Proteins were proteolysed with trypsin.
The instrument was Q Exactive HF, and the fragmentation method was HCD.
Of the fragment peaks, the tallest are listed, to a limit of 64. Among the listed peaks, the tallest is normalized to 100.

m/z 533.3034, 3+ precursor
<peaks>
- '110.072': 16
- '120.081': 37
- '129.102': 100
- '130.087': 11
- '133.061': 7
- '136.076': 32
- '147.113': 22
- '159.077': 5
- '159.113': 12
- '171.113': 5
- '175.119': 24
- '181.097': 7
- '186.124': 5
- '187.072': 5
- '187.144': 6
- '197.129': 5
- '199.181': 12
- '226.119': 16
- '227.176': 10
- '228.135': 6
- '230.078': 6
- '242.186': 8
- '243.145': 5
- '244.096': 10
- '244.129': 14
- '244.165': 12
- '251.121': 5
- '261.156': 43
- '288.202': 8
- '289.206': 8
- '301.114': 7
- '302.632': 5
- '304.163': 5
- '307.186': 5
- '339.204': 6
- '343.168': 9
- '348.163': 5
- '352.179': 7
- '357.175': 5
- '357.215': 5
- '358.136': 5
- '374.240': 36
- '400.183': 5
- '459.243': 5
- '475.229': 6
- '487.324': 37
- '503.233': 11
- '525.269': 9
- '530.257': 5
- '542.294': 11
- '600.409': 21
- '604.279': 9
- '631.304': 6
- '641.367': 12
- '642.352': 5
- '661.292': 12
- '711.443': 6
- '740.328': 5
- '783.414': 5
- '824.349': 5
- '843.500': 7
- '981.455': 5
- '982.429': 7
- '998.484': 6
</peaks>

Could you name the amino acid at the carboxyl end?
Lysine (K).

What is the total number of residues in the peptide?
The peptide has 14 residues.

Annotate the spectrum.
147.113 y1+ +K; 261.156 y2+ +N; 374.240 y3+ +L; 487.324 y4+ +I; 244.165 y4++; 600.409 y5+ +I; 843.500 y7+ +DQ; 242.186 b2+ +LK; 357.215 b3+ +D; 542.294 b5+ +AN; 641.367 b6+ +V; 998.484 b9+ +NDQ; 129.102 y1-H2O+; 130.087 y1-NH3+; 243.145 y2-H2O+; 244.129 y2-NH3+; 711.443 y6-NH3+; 339.204 b3-H2O+; 525.269 b5-NH3+; 981.455 b9-NH3+; 301.114 internal DAN; 357.175 internal DQI; 358.136 internal NDQ; 400.183 internal DANV

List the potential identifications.
LKDANVNDQIILNK
Confidence: confident, 99%

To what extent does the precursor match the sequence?
From the calculated m/z, 533.3018, an error of +3.0 ppm follows.